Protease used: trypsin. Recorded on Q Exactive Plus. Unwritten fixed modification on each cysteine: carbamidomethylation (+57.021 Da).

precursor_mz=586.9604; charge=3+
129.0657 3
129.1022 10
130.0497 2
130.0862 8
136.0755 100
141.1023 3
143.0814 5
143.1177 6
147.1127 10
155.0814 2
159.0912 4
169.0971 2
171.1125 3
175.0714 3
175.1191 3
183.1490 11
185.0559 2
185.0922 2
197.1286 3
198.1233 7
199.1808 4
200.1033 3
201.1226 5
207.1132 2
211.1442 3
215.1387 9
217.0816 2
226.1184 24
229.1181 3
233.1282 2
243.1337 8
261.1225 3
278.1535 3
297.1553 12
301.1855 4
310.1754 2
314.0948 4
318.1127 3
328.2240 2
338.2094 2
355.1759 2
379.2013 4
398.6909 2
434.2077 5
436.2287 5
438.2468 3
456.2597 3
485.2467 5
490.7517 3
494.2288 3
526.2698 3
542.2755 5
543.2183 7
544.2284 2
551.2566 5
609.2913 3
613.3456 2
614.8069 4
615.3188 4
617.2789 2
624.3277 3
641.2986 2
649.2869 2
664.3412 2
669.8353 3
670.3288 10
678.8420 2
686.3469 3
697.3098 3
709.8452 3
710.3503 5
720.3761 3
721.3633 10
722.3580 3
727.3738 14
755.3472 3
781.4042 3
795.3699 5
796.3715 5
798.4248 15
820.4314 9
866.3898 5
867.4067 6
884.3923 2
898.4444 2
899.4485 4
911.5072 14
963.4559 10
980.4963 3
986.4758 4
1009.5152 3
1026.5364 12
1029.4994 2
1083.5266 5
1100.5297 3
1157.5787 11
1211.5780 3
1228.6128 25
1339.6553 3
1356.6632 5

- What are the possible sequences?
  AAYPQAMDIANRFYK
Chance of being right: 0.99
Runners-up: n/a

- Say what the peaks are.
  {"129.1022": "y1-H2O", "130.0862": "y1-NH3", "136.0755": "immonium Y", "143.0814": "b2", "147.1127": "y1", "198.1233": "PQ-CO internal", "200.1033": "QA internal", "201.1226": "DI-CO internal", "226.1184": "PQ internal", "229.1181": "DI internal", "233.1282": "YP-CO internal", "261.1225": "YP internal", "278.1535": "a3", "297.1553": "PQA internal", "310.1754": "y2", "318.1127": "AMD internal", "456.2597": "y7²⁺", "485.2467": "y12³⁺", "613.3456": "y4", "614.8069": "y10²⁺", "669.8353": "y11-H2O²⁺", "670.3288": "y11-NH3²⁺", "678.8420": "y11²⁺", "727.3738": "y12²⁺", "781.4042": "y6-NH3", "798.4248": "y6", "911.5072": "y7", "1009.5152": "y8-NH3", "1026.5364": "y8", "1157.5787": "y9", "1211.5780": "y10-NH3", "1228.6128": "y10", "1339.6553": "y11-NH3", "1356.6632": "y11"}
Further peaks fit a co-eluting peptide: AVTSHYHAIAQEFENFDTMK [z=4] - b2 171.1125, y3 379.2013, y4 494.2288, y5 641.2986, b7 796.3715, b8 867.4067, b9 980.4963